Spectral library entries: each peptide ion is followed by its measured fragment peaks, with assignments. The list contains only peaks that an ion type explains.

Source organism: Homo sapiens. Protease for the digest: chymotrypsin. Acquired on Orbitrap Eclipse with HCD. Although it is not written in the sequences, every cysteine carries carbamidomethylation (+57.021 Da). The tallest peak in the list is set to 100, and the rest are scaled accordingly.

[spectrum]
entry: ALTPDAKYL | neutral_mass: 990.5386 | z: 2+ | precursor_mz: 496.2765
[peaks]
132.102, 47 "y1"
136.075, 65 "immonium Y"
157.133, 100 "a2"
185.128, 94 "b2"
284.124, 34 "PDA internal"
286.177, 18 "b3"
295.166, 20 "y2"
353.694, 88 "y6++"
412.221, 46 "PDAK internal"
423.260, 18 "y3"
494.299, 25 "y4"
575.287, 39 "PDAKY internal"
609.329, 24 "y5"
706.382, 65 "y6"
807.431, 18 "y7"
Confidence: firm

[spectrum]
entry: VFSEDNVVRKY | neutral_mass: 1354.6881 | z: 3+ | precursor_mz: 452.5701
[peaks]
120.081, 100 "immonium F"
136.075, 22 "immonium Y"
219.149, 41 "a2"
332.109, 10 "SED internal"
466.278, 15 "y3"
555.287, 18 "y9++"
565.348, 44 "y4"
628.821, 8 "y10++"
664.413, 16 "y5"
778.457, 33 "y6"
876.461, 11 "y7-NH3"
893.485, 37 "y7"
1022.529, 16 "y8"
1109.557, 13 "y9"
Confidence: firm

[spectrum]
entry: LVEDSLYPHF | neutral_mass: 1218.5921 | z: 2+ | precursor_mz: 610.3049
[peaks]
120.081, 31 "immonium F"
136.076, 62 "immonium Y"
166.086, 32 "y1"
185.165, 89 "a2"
213.160, 31 "b2"
303.145, 27 "y2"
382.190, 9 "y6++"
400.198, 100 "y3"
563.262, 14 "y4"
763.373, 10 "y6"
878.404, 16 "y7"
989.437, 12 "y8-H2O"
1007.443, 41 "y8"
1106.517, 8 "y9"
Confidence: firm

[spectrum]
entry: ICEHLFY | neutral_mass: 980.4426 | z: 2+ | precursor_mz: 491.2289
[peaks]
120.080, 90 "immonium F"
133.042, 22 "immonium C(cam)"
136.075, 71 "immonium Y"
182.080, 55 "y1"
274.121, 9 "b2"
329.149, 10 "y2"
380.193, 25 "EHL internal"
427.139, 72 "CEH internal"
512.229, 35 "a4"
540.223, 100 "b4"
579.290, 11 "y4"
625.314, 22 "a5"
653.309, 27 "b5"
868.367, 22 "y6"
Confidence: firm

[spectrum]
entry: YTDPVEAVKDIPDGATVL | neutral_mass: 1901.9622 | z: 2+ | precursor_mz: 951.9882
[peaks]
136.075, 100 "immonium Y"
231.171, 24 "y2"
237.123, 46 "a2"
247.108, 25 "b2-H2O"
265.118, 29 "b2"
270.108, 29 "PDG internal"
326.172, 50 "PVE internal"
341.145, 30 "PDGA internal"
362.134, 42 "b3-H2O"
380.146, 39 "b3"
397.208, 55 "PVEA internal"
441.197, 21 "DPVE internal"
442.194, 33 "PDGAT internal"
496.277, 42 "PVEAV internal"
541.263, 18 "PDGATV internal"
672.356, 60 "y7"
705.310, 26 "b6"
776.345, 33 "b7"
875.418, 31 "b8"
1118.535, 61 "b10"
1203.630, 19 "a11"
1231.620, 86 "b11"
Confidence: firm